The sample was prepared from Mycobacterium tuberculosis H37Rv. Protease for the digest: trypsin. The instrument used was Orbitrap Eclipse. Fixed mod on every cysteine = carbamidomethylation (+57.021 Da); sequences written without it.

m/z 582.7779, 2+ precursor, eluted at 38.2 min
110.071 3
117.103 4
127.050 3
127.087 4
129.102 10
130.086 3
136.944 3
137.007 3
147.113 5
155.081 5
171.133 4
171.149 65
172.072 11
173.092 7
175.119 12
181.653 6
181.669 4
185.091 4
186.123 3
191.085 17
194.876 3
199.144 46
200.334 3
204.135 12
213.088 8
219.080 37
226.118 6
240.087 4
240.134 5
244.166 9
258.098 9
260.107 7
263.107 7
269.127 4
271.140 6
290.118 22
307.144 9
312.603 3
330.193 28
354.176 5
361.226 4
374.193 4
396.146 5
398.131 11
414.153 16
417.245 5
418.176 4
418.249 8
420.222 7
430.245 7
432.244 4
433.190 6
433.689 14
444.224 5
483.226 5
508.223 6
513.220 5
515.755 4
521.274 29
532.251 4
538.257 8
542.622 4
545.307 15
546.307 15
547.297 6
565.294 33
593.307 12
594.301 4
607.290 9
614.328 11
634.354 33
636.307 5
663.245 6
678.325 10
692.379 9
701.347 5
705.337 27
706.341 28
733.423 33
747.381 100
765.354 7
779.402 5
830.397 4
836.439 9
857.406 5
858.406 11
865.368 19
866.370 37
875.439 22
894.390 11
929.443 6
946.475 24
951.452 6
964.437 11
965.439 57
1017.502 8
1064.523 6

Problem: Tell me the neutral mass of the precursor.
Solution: The value is 1163.541 Da, the product of (m/z − 1.00728) and 2.

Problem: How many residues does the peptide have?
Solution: 10 residues long.

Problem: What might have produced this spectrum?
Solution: M(+15.99)AAQPEFAQR
Confidence: near certain

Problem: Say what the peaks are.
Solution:
m/z 155.081: b2-CH4SO
m/z 175.119: y1
m/z 191.085: a2
m/z 219.080: b2
m/z 226.118: b3-CH4SO
m/z 271.140: AAQ internal
m/z 290.118: b3
m/z 354.176: b4-CH4SO
m/z 374.193: y6(2+)
m/z 418.176: b4
m/z 747.381: y6
m/z 858.406: y7-NH3
m/z 875.439: y7
m/z 929.443: y8-NH3
m/z 946.475: y8
Probably co-isolated: VVVCCGAGGVGK [z=2] - y1 147.113, b2 199.144, y2 204.135, y5 417.245, y7 545.307, y8 705.337, y9 865.368, y10 964.437